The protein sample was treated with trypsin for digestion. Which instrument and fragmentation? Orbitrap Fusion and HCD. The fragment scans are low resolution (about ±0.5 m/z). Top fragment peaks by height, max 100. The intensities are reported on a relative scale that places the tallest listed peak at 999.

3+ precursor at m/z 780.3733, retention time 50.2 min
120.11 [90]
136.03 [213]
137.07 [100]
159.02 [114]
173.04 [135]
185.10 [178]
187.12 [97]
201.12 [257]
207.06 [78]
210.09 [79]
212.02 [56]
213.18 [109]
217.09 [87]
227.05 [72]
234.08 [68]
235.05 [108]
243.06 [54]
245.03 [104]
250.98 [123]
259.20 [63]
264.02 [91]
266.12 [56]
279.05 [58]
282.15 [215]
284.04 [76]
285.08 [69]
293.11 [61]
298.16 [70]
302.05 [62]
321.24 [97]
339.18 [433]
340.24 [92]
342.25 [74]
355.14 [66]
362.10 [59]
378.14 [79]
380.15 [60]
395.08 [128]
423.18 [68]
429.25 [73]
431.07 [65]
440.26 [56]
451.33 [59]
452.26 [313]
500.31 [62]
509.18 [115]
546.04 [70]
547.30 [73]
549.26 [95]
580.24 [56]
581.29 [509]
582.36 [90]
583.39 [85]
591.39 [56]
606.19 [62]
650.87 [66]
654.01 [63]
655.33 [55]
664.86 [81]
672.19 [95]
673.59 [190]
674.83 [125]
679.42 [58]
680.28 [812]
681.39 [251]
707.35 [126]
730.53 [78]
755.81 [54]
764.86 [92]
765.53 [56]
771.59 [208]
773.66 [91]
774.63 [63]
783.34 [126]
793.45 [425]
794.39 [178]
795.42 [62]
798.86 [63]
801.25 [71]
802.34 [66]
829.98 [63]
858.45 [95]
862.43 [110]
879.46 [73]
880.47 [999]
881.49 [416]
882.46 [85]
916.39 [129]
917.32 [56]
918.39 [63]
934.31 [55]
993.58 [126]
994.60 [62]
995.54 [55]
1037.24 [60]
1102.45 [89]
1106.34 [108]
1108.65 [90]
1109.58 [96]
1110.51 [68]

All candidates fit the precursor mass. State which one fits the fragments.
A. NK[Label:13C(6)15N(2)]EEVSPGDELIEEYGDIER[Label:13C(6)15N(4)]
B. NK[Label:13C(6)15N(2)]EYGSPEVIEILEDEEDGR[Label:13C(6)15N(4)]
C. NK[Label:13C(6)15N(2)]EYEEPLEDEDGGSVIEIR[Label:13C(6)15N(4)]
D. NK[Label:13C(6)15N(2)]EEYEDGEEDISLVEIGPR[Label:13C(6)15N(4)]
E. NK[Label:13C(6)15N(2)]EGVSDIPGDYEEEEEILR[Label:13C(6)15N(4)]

Final answer: D, NK[Label:13C(6)15N(2)]EEYEDGEEDISLVEIGPR[Label:13C(6)15N(4)]. A count of matched b and y ions gives 7 for A, 5 for B, 8 for C, 23 for D and 8 for E.

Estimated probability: 0.99
Matched peaks: y1 (185.10), y2 (282.15), y3 (339.18), y4 (452.26), y5 (581.29), y6 (680.28), y7 (793.45), y8 (880.47), y9 (993.58), y10 (1108.65), b2 (250.98), b3 (380.15), b4 (509.18), b5 (672.19), b6 (801.25), b7 (916.39), b9 (1102.45), b11^2+ (673.59), y3-H2O (321.24), y8-H2O (862.43), b2-NH3 (234.08), b6-H2O (783.34), b11-H2O^2+ (664.86), b13-H2O^2+ (764.86), imm(Y) (136.03), y5 isotope (582.36), y6 isotope (681.39), y7 isotope (794.39), y8 isotope (881.49), b7 isotope (917.32), y9 isotope (994.60)